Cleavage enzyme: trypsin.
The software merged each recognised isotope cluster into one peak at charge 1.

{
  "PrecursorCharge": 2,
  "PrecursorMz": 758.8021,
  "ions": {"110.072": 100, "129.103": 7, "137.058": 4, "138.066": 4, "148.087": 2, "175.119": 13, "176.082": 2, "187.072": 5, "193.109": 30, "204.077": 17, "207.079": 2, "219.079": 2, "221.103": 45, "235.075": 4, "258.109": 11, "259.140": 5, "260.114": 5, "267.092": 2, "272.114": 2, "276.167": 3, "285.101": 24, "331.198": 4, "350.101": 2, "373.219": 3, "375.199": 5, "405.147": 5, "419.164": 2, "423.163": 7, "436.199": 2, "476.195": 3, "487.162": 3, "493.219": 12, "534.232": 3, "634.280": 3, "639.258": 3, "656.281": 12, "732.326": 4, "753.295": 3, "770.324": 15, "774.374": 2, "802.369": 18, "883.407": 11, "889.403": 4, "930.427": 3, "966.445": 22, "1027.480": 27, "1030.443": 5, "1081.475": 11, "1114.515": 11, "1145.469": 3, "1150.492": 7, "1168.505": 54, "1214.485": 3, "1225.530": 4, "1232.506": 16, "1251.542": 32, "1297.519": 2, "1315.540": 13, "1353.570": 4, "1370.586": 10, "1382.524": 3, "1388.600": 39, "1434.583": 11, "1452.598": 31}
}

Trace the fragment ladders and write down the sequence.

For precursor m/z 758.8021 and charge 2+: neutral mass 1515.590 Da.

y series, read from the C-terminus, beginning at water plus a proton (19.018):
y1 175.119: +156.101 = R
y2 276.167: +101.048 = T
y3 436.199: +160.032 = C(+57.02)
y4 493.219: +57.020 = G
y5 656.281: +163.062 = Y
y6 770.324: +114.043 = N
y7 883.407: +113.083 = L/I
y8 1030.443: +147.036 = M(+15.99)
y9 1145.469: +115.026 = D
y10 1232.506: +87.037 = S
Remainder from the last y ion to MH+: 284.09 = a gap consistent with H + M(+15.99)

In the b series, reading runs from the N-terminus and begins at a proton (1.007):
b2 285.101: +284.094 = a gap consistent with H + M(+15.99)
b4 487.162: +202.061 = a gap consistent with A + M, or D + S

Combined: [284.094]SDM[+15.9949]LNYGC[+57.0215]TR. These steps give only the mass of each gap. L stands for leucine or isoleucine, which have the same mass.

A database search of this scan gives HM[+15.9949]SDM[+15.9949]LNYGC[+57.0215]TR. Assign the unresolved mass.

HM[+15.9949] weighs 284.094, for the gap of 284.094.
Peptide mass: 1515.590 Da (calculated).

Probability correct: 0.99
Peak identities: 110.072 H immonium, 175.119 y1, 221.103 b2-CH4SO, 259.140 y2-NH3, 267.092 b2-H2O, 276.167 y2, 285.101 b2, 350.101 int M[+15.9949]SD, 423.163 b4-CH4SO, 436.199 y3, 476.195 y4-NH3, 487.162 b4, 493.219 y4, 639.258 y5-NH3, 656.281 y5, 753.295 y6-NH3, 770.324 y6, 883.407 y7, 966.445 y8-CH4SO, 1030.443 y8, 1081.475 y9-CH4SO, 1145.469 y9, 1168.505 y10-CH4SO, 1214.485 y10-H2O, 1232.506 y10, 1315.540 y11-CH4SO